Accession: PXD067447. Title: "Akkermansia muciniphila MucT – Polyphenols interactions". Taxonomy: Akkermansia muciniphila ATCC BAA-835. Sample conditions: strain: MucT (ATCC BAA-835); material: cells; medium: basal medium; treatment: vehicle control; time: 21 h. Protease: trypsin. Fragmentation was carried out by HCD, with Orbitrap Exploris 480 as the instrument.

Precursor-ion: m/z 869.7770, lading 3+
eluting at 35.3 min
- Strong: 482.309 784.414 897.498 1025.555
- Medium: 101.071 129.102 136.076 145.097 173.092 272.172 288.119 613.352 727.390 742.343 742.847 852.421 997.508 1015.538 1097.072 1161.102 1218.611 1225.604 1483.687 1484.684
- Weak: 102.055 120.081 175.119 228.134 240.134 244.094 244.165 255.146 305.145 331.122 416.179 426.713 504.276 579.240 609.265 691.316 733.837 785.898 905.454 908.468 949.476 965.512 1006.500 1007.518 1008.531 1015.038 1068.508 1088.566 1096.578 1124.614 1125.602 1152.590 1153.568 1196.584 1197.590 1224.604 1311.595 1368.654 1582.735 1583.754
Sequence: TADQYTIRGFAGSDVQIGNMPLPR (near certain, 99%)
Monoisotopic mass: 2606.2911 Da
Cleavages seen: 18 of 23
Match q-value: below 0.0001
Organism: Akkermansia muciniphila
Peak identities: y1 175.119, y2 272.172, y4 482.309, y5 613.352, y6 727.390, y7 784.414, y8 897.498, y9 1025.555, y10 1124.614, y19 2+ 1015.038, y20 2+ 1096.578, b2 173.092, b3 288.119, b4 416.179, b5 579.240, b8 949.476, b9 1006.500, b10 1153.568, b11 1224.604, b13 1368.654, b14 1483.687, b14 2+ 742.343, b15 1582.735, y2-NH3 255.146, y9-NH3 1008.531, b14-NH3 2+ 733.837, a2 145.097, VQ internal 228.134, DQ internal 244.094, imm. Q 101.071, imm. F 120.081, imm. Y 136.076, b14 2+ iso1 742.847, b11 iso1 1225.604, b14 iso1 1484.684